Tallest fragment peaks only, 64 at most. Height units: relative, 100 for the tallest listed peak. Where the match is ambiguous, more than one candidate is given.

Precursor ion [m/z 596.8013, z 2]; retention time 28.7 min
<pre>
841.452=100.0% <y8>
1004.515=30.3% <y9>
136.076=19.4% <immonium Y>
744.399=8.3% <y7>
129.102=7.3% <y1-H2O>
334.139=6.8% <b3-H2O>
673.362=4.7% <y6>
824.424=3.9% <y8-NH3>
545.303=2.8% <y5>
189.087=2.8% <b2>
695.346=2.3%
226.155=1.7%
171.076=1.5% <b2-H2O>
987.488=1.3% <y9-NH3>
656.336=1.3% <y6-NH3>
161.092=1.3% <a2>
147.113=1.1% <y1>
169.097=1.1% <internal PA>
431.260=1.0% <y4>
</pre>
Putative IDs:
1. STYPAQNGQVK (prob. 99%)
Intensity explained: 98%; Bond coverage: 7 of 10; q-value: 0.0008; Taxon: Homo sapiens; Neutral mass: 1191.588 Da; Residues the ladder does not order: S1-T2, G8-V10

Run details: The origin of the sample is Homo sapiens. Experimental condition: strain: Jurkat; material: cells; health: T-cell acute lymphoblastic leukemia; treatment: lysis with sodium deoxycholate; dose: 0.25% (w/v); extract: HLA class I immunoprecipitation (W6/32); fraction: pooled even fractions. Note that the peptides were measured with no protease digestion. The instrument used was Orbitrap Fusion Lumos.